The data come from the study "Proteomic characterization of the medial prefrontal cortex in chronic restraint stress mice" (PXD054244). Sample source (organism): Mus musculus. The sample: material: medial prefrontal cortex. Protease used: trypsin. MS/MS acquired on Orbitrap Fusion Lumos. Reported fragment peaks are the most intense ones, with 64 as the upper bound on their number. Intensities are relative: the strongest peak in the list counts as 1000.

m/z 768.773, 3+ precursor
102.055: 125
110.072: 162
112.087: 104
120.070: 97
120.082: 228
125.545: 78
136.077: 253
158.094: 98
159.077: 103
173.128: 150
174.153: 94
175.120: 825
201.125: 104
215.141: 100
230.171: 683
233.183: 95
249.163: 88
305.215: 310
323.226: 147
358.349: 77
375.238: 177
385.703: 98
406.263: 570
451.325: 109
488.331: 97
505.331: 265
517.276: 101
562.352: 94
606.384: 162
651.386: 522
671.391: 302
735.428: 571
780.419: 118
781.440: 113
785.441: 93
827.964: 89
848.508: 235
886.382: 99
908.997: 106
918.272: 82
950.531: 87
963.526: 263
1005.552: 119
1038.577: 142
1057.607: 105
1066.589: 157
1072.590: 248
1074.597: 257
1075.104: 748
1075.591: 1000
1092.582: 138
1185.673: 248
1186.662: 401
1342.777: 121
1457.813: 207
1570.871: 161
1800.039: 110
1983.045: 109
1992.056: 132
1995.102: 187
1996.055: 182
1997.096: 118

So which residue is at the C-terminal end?
R (arginine).

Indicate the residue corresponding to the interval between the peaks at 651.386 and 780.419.
The difference is 129.033, which corresponds to glutamate (E), residue mass 129.043.

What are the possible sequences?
{"[TMTpro]-TVTEIDEK[TMTpro]EYISLR": "99%"}

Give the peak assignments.
| m/z | ion |
|---|---|
| 175.120 | y1+ |
| 375.238 | y3+ |
| 651.386 | y5+ |
| 780.419 | y6+ |
| 671.391 | y8++ |
| 785.441 | y10++ |
| 406.263 | b1+ |
| 505.331 | b2+ |
| 606.384 | b3+ |
| 735.428 | b4+ |
| 848.508 | b5+ |
| 963.526 | b6+ |
| 1092.582 | b7+ |
| 908.997 | b10++ |
| 158.094 | y1-NH3+ |
| 102.055 | immonium E |
| 112.087 | immonium R-NH3 |
| 136.077 | immonium Y |
| 305.215 | cleaved tag |

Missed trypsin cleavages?
No cut occurred after K8, so the count is 1.

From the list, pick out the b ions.
b1, b2, b3, b4, b5, b6, b7 and b10.